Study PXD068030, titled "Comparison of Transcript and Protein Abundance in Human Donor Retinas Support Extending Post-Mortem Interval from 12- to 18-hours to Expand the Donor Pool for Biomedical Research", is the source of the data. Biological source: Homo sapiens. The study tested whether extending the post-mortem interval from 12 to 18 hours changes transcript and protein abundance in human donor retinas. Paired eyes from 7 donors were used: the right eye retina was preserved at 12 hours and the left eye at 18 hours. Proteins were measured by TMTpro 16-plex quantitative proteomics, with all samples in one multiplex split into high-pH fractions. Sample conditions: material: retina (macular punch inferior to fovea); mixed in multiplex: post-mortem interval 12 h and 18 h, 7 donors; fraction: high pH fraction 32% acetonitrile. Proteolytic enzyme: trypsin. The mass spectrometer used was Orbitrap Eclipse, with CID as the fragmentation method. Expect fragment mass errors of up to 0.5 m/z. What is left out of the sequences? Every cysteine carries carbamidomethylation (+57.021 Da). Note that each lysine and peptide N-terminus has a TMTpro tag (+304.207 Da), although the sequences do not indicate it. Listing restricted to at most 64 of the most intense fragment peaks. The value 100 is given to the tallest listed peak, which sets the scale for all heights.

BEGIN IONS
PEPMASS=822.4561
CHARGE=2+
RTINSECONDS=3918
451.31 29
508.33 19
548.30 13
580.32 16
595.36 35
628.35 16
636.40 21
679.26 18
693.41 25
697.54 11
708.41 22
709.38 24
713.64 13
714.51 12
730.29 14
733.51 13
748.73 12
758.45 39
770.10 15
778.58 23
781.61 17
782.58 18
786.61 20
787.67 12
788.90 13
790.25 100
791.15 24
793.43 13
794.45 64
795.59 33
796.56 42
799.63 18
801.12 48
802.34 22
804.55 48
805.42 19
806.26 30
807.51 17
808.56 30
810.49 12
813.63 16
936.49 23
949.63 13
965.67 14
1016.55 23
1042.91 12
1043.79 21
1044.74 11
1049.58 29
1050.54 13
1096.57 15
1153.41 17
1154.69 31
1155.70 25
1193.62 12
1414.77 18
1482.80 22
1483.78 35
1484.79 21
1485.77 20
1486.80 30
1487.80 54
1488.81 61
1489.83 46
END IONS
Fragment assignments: 595.36 y3+, 808.56 b4+, 451.31 y1+, 1049.58 b6+, 936.49 b5+, 708.41 y4+, 508.33 y2+, 679.26 b3+, 813.63 p-H2O++, 1096.57 y7+, 965.67 y6+, 548.30 b2+, 1050.54 b6+ isotope, 1193.62 b8+
Match: GWMEQISGK
Match confidence: very strong
Chemical formula: C61[13C]14H120N14[15N]4O20S
Bond coverage: 7 of 8
Protein: Heterochromatin protein 1-binding protein 3 (HP1BP3, Q5SSJ5)
Residues: 395-403
Organism: Homo sapiens
Precursor neutral mass: 1642.898 Da
Peptide ends: one end was not made by the enzyme
Residues the ladder does not order: G1-W2